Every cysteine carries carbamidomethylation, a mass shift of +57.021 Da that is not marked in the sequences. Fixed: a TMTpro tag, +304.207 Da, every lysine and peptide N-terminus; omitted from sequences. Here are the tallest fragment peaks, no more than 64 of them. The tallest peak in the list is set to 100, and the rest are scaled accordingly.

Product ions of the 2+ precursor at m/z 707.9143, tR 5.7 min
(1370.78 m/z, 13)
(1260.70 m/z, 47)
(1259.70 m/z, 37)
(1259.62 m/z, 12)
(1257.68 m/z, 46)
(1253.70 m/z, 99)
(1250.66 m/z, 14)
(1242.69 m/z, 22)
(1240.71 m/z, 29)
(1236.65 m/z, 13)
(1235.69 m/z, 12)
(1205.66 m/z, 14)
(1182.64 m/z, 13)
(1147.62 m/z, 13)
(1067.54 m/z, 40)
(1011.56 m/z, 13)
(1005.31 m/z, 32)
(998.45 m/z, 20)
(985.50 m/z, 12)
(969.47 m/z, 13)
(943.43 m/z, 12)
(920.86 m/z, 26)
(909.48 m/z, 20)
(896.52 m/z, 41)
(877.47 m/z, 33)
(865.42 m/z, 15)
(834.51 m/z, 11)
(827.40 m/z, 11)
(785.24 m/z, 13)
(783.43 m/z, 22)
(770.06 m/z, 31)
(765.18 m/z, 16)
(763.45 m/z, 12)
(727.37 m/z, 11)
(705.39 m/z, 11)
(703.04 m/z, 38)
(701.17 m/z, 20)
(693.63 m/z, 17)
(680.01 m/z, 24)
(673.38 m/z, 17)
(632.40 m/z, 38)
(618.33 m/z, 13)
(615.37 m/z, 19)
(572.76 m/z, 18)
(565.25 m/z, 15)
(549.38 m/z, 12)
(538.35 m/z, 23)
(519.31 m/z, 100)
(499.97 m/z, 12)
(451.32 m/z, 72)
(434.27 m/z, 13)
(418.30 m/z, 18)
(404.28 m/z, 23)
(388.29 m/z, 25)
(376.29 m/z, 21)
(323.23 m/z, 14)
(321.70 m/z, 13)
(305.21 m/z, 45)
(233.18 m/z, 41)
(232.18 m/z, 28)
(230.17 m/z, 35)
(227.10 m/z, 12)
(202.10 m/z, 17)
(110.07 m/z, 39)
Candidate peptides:
1. VDLMNSK: near certain
Elemental formula: C49[13C]14H109N11[15N]4O18S
Share of listed intensity explained: 27%
Bonds covered: 5 of 6
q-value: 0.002
Protein: Gamma-butyrobetaine dioxygenase (BBOX1, O75936)
Location: 318-324
Organism: Homo sapiens
Measured neutral mass: 1413.814 Da
Order not fixed by the main ion series: M4-N5
Ion assignments: 305.21 whole tag | 376.29 a1 | 404.28 b1 | 451.32 y1 | 519.31 b2 | 538.35 y2 | 632.40 b3 | 783.43 y4 | 877.47 b5 | 896.52 y5 | 1011.56 y6

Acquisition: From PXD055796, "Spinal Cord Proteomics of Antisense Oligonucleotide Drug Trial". The origin of the sample is Homo sapiens. Sample conditions: run type: fraction series; material: spinal cord tissue; extract: high-pH reversed-phase peptide fraction; fraction: 06. Digestion was done with trypsin. Instrument: Orbitrap Astral; fragmentation: HCD.